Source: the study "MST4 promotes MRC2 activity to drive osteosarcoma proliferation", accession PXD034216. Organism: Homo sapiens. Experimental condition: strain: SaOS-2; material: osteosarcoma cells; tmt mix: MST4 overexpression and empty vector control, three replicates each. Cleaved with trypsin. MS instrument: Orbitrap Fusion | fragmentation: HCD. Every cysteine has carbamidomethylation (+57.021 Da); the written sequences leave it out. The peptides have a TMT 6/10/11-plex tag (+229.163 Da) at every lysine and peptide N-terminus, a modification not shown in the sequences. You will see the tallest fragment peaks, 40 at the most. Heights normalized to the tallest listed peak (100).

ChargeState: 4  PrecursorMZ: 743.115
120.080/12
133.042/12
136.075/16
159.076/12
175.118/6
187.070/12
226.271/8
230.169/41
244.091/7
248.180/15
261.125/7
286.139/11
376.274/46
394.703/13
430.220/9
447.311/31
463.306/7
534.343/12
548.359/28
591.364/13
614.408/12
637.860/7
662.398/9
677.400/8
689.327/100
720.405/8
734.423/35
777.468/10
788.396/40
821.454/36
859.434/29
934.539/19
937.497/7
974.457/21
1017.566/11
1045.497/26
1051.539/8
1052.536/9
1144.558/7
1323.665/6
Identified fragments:
m/z 376.274: y1+
m/z 447.311: y2+
m/z 548.359: y3+
m/z 677.400: y4+
m/z 734.423: y5+
m/z 821.454: y6+
m/z 934.539: y7+
m/z 689.327: b5+
m/z 788.396: b6+
m/z 859.434: b7+
m/z 974.457: b8+
m/z 1045.497: b9+
m/z 1144.558: b10+
m/z 159.076: internal-EG-CO
m/z 187.070: internal-EG
m/z 244.091: internal-DGA
m/z 261.125: internal-IM[Oxidation]
m/z 286.139: internal-DVA
m/z 133.042: imm. C(cam)
m/z 230.169: cleaved tag
Interpretation: AEGSDVAN[Deamidated]AVLDGADCIM[Oxidation]LSGETAK
Certainty: 99%
Modifications: deamidation on N8 and oxidation on M18
Theoretical neutral mass: 2968.4411 Da
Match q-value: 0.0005
Source protein: Pyruvate kinase PKM (PKM, P14618)
Location: 343-367
Taxon: Homo sapiens